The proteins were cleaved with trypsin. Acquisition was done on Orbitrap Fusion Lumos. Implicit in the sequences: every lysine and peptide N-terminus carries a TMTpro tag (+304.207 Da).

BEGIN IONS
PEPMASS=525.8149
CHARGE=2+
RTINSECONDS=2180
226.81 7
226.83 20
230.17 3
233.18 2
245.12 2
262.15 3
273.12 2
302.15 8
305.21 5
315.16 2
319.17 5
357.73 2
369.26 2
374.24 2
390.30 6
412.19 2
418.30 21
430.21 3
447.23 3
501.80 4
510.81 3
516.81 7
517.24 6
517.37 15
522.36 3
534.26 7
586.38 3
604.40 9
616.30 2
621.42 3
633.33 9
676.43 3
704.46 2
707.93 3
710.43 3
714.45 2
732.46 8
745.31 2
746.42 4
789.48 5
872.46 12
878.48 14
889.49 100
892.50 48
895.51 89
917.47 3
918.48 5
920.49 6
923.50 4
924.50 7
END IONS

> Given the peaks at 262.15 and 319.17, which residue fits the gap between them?
With a residue mass of 57.02, glycine (G) matches the gap of 57.02.

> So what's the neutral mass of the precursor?
1049.615 Da, which is the difference m/z − 1.00728 multiplied by 2.

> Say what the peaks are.
262.15  y2 +SR
319.17  y3 +G
447.23  y4 +Q
534.26  y5 +S
633.33  y6 +V
418.30  b1 +L
517.37  b2 +V
604.40  b3 +S
732.46  b4 +Q
789.48  b5 +G
245.12  y2-17
302.15  y3-17
430.21  y4-17
517.24  y5-17
616.30  y6-17
586.38  b3-18
714.45  b4-18
390.30  a1
704.46  a4
516.81  precursor-18^2+
273.12  int. SQG
315.16  int. VSQ
305.21  intact tag

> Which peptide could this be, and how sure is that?
- LVSQGSR: secure

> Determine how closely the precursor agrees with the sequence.
Calculated m/z: 525.8150; error: -0.1 ppm.

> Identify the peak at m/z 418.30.
The peak at m/z 418.30 is b1: the first residue (L), charge 1+.